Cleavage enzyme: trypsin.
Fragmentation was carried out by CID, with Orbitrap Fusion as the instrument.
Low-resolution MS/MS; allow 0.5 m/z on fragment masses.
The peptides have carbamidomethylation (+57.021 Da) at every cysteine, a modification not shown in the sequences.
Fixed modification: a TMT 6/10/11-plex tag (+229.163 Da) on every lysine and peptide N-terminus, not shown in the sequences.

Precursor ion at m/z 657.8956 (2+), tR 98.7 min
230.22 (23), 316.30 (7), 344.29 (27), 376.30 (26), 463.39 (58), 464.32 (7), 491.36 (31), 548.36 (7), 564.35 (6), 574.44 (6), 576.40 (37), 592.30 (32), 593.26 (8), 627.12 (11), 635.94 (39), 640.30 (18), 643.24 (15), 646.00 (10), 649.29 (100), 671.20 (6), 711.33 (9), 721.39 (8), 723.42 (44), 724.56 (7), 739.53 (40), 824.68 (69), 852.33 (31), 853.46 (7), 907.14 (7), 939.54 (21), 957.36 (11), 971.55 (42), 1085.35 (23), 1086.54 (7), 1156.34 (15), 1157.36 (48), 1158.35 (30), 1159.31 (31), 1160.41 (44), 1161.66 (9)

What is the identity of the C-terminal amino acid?
Lysine, symbol K.

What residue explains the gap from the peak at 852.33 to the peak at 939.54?
The interval measures 87.21 and matches serine (S), residue mass 87.03.

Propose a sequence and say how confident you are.
1. NFTFLSK | almost certain, 99%

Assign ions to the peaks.
y1 = 376.30, y3 = 576.40, y4 = 723.42, y5 = 824.68, y6 = 971.55, b1 = 344.29, b2 = 491.36, b3 = 592.30, b4 = 739.53, b5 = 852.33, b6 = 939.54, b3-H2O = 574.44, b4-H2O = 721.39, a1 = 316.30, a3 = 564.35, a4 = 711.33, y2 or a2 = 463.39, p-H2O^2 = 649.29, b3 M+1 = 593.26, y4 M+1 = 724.56, b5 M+1 = 853.46

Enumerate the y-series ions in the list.
y1, y3, y4, y5 and y6.

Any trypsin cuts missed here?
None were missed.

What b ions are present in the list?
b1, b2, b3, b4, b5 and b6.

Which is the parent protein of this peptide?
Chromodomain-helicase-DNA-binding protein 7 (CHD7, Q9P2D1), residues 1225 to 1231.